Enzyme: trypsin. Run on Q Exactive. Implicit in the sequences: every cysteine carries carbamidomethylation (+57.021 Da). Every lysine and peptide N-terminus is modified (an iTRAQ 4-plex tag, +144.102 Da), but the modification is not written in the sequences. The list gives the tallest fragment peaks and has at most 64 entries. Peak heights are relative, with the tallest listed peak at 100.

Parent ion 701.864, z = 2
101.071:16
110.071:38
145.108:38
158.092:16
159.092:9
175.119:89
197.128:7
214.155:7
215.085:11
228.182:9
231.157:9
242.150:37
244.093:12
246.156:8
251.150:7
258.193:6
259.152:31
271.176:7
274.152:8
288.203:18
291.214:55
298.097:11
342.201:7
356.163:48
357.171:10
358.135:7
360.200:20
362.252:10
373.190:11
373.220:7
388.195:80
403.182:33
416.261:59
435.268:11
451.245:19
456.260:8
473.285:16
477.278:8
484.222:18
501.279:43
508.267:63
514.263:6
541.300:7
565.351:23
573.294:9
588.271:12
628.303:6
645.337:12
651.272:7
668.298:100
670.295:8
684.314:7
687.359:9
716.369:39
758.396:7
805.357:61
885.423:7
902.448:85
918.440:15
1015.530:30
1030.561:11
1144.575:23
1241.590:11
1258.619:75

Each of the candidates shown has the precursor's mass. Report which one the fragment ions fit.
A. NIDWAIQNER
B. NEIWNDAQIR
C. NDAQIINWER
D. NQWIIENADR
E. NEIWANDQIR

(E)
Matched b and y ions: 3 for A, 12 for B, 3 for C, 4 for D and 14 for E.

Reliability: 99%
Assignments:
y1	175.12
y2	288.20
y3	416.26
y5	645.34
y6	716.37
y7	902.45
y8	1015.53
y8^2+	508.27
y9	1144.58
b1	259.15
b2	388.20
b3	501.28
b4	687.36
b5	758.40
y1-17	158.09
y2-17	271.18
y4-17	514.26
y5-17	628.30
y7-17	885.42
a1	231.16
a2	360.20
a3	473.29
int(QI-28)	214.16
int(QI)	242.15
int(DQ)	244.09
int(NDQ)	358.14
imm Q	101.07
imm W	159.09
intact tag	145.11